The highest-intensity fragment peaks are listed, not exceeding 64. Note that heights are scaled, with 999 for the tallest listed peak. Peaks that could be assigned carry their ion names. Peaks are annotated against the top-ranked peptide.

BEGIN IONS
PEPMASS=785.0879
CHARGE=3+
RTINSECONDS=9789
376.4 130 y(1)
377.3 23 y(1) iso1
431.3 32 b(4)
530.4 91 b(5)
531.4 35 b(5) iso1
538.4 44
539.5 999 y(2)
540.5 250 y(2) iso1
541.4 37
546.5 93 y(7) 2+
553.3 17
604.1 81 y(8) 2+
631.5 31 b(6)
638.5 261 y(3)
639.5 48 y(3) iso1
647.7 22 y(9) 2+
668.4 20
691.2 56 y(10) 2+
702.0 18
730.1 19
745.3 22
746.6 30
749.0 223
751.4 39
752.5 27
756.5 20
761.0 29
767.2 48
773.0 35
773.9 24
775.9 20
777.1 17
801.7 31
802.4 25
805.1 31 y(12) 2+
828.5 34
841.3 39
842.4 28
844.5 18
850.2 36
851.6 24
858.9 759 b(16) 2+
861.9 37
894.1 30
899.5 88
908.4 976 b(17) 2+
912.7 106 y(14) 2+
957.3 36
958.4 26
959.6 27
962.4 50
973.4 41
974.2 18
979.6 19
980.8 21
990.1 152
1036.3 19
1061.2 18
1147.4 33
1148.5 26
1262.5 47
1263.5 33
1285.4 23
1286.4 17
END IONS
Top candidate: GLLFVTNIDSSDPDQLVYK(+229.16)
Est. probability: 0.99
Molecular formula: C104[13C]4H170N23[15N]O34; Theoretical neutral mass: 2352.2416 Da; Bonds covered: 11 of 18; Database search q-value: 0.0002; Order not shown by the fragments: G1-F4, I8-D9, P13-L16

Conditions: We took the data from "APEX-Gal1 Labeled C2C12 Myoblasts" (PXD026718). Source organism: Mus musculus. Recorded for this sample: strain: C2C12; material: myoblast cells; treatment: APEX-galectin-1 proximity labeling; extract: streptavidin enrichment of biotinylated proteins. The proteins underwent trypsin digestion. Which instrument and fragmentation? Orbitrap Fusion and CID. Low-resolution MS/MS; allow 0.5 m/z on fragment masses.